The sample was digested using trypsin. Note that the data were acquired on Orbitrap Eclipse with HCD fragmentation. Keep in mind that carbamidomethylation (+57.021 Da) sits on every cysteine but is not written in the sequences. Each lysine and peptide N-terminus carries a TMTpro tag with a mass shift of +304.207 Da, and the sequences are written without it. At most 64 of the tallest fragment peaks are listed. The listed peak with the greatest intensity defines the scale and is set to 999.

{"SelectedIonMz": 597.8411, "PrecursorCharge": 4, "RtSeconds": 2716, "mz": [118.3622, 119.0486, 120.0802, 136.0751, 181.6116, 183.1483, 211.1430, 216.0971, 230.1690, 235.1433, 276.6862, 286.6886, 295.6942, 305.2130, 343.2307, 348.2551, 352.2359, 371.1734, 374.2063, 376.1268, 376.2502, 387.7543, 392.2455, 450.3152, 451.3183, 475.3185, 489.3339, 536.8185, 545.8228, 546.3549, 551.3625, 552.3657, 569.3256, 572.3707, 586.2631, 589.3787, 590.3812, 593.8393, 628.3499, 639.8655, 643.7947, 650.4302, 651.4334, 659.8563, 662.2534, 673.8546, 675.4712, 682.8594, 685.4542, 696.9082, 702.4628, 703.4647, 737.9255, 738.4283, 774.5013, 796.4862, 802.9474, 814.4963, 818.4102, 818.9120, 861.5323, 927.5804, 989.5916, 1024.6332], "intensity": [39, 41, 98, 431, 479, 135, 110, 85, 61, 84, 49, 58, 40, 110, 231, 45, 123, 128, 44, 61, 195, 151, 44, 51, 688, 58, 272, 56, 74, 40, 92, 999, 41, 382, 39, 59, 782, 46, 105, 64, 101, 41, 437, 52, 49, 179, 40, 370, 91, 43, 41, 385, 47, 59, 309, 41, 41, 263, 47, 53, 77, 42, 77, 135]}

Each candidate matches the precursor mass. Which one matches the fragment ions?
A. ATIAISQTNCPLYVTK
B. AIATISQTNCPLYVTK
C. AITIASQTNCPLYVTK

Select C (AITIASQTNCPLYVTK).

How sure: 0.99
Identified fragments: {"Y immonium": 136.08, "int(PL-CO)": 183.15, "int(PL)": 211.14, "int(SQ)": 216.10, "y2 2+": 276.69, "tag ion": 305.21, "a1": 348.26, "int(CPL)": 371.17, "int(PLY)": 374.21, "int(TNC)": 376.13, "b1": 376.25, "y1": 451.32, "b2": 489.33, "y2": 552.37, "b3-H2O": 572.37, "b3": 590.38, "y3": 651.43, "a4": 675.47, "b4-H2O": 685.45, "b4": 703.46, "b5": 774.50, "y4-H2O": 796.49, "y4": 814.50, "b6": 861.53, "y5": 927.58, "b7": 989.59, "y6": 1024.63}